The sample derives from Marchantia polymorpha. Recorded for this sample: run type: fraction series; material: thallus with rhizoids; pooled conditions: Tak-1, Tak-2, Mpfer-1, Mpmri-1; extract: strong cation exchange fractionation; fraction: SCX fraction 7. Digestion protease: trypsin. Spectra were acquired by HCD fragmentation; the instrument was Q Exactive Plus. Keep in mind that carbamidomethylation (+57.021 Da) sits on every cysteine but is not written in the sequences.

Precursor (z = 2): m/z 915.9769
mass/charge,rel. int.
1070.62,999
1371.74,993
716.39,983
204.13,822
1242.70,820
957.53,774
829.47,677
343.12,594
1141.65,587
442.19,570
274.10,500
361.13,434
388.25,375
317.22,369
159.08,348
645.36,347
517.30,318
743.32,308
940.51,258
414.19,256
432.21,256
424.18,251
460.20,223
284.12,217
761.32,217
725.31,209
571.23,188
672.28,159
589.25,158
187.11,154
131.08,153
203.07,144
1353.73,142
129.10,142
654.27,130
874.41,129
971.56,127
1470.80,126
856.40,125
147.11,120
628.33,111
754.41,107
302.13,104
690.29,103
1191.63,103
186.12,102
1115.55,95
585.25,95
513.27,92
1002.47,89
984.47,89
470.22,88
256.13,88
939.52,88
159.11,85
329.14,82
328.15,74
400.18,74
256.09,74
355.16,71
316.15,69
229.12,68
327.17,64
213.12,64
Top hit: SADSVETALQIAQEALGK
Confidence: 99%
Could also be: -
Mods: none
Chemical formula: C77H131N21O30
Monoisotopic mass: 1829.9371 Da
Mass error: +1.2 ppm
Matched intensity: 88%
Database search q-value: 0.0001
Marked peaks:
m/z 129.10: y1-H2O+
m/z 131.08: a2+
m/z 147.11: y1+
m/z 159.08: b2+
m/z 186.12: y2-H2O+
m/z 187.11: y2-NH3+
m/z 203.07: internal-DS
m/z 204.13: y2+
m/z 229.12: internal-VE
m/z 256.09: b3-H2O+
m/z 274.10: b3+
m/z 284.12: internal-DSV-H2O
m/z 302.13: internal-DSV
m/z 316.15: internal-SVE
m/z 317.22: y3+
m/z 329.14: internal-AQE
m/z 343.12: b4-H2O+
m/z 361.13: b4+
m/z 388.25: y4+
m/z 400.18: internal-AQEA
m/z 432.21: a5+
m/z 442.19: b5-H2O+
m/z 460.20: b5+
m/z 517.30: y5+
m/z 571.23: b6-H2O+
m/z 589.25: b6+
m/z 628.33: y6-NH3+
m/z 645.36: y6+
m/z 672.28: b7-H2O+
m/z 690.29: b7+
m/z 716.39: y7+
m/z 743.32: b8-H2O+
m/z 761.32: b8+
m/z 829.47: y8+
m/z 856.40: b9-H2O+
m/z 874.41: b9+
m/z 939.52: y9-H2O+
m/z 940.51: y9-NH3+
m/z 957.53: y9+
m/z 1002.47: b10+
m/z 1070.62: y10+
m/z 1115.55: b11+
m/z 1141.65: y11+
m/z 1242.70: y12+
m/z 1353.73: y13-H2O+
m/z 1371.74: y13+
m/z 1470.80: y14+